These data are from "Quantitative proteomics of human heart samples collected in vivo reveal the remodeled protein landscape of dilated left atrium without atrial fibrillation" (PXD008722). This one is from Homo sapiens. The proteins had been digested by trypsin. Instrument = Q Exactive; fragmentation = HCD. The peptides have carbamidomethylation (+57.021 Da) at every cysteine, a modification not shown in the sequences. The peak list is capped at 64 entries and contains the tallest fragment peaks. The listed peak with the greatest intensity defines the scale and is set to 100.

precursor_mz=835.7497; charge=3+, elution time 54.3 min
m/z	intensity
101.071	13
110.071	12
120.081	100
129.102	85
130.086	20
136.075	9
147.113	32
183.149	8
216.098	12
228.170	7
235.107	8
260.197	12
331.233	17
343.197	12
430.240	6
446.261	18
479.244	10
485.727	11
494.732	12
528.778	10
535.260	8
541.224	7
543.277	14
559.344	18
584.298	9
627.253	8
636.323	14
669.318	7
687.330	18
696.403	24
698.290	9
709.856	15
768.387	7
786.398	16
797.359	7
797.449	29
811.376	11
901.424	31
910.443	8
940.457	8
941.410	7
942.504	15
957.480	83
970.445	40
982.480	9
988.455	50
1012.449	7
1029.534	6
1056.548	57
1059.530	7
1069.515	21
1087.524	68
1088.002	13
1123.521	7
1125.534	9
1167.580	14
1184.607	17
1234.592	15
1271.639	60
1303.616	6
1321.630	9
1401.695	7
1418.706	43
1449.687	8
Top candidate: KVN(deam)AEGSVDSVFSQVCTHLDALK
How sure: confident, 98%
Not ruled out: n/a
Calculated monoisotopic mass: 2504.2217 Da | Mass error: +2.2 ppm | Cleavages seen: 19 of 22 | Source protein: Adenylate kinase isoenzyme 1 (AK1, P00568) | Neutral mass: 2504.227 Da
Annotated peaks: Imm-Q (101.071); Imm-H (110.071); Imm-F (120.081); y1-H2O+ (129.102); y1-NH3+ (130.086); y1+ (147.113); internal SQ (216.098); b2+ (228.170); internal FS (235.107); y2+ (260.197); y3+ (331.233); b3+ (343.197); y4+ (446.261); y8++ (479.244); b10-H2O++ (485.727); b10++ (494.732); y9++ (528.778); b11-H2O++ (535.260); b5+ (543.277); y5+ (559.344); y10-NH3++ (584.298); y11++ (636.323); b7-H2O+ (669.318); b7+ (687.330); y6+ (696.403); y12++ (709.856); b8-H2O+ (768.387); b8+ (786.398); y7+ (797.449); b9+ (901.424); y8-NH3+ (940.457); y8+ (957.480); b10-H2O+ (970.445); b10+ (988.455); y9+ (1056.548); a11+ (1059.530); b11-H2O+ (1069.515); b11+ (1087.524); b20++ (1088.002); b21++ (1123.521); y10-NH3+ (1167.580); y10+ (1184.607); b12+ (1234.592); y11+ (1271.639); b13-H2O+ (1303.616); b13+ (1321.630); y12+ (1418.706); b14+ (1449.687)